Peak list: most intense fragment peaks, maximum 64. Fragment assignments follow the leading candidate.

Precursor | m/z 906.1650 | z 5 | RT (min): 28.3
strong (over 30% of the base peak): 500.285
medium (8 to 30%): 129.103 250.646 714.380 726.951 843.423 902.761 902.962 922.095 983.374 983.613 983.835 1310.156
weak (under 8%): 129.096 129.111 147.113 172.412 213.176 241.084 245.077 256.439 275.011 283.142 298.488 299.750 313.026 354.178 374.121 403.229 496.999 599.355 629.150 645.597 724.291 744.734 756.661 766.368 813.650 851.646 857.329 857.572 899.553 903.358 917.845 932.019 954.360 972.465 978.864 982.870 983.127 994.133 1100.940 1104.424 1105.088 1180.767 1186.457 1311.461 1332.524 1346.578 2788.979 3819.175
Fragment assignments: y(1) (147.11) | y(4) (403.23) | y(5) (500.29) | y(5)++ (250.65) | y(6) (599.36) | y(7) (714.38) | y(8) (843.42) | y(9) (972.47) | y(23)+++ (903.36) | b(12)++ (724.29) | b(16)+++ (645.60) | b(18)+++ (726.95) | b(27)+++ (1104.42) | b(32)+++ (1310.16) | y(1)-H2O (129.10) | precursor-NH3^5 (902.76) | int ED (245.08) | int PGQ (283.14) | int PGQA (354.18) | int EDE (374.12) | precursor-NH3^5 13C (902.96)
Peptide: KEEEEAEDKEDDEDKDEDEEDEEDKEEDEEEDVPGQAK 0.90
Modifications: none
Theoretical neutral mass: 4525.7543 Da
Mass error: +7.6 ppm
Matched intensity: 58%
Cleavages seen: 12 of 37
From protein: Calreticulin (CALR, P27797)
Organism: Homo sapiens
Precursor neutral mass: 4525.789 Da
Order not shown by the fragments: K1-D12, E13-K15, E17-D18, E19-E27, D28-E29, G35-A37

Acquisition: Sample: Homo sapiens. enzyme=trypsin. Which fragmentation method? HCD.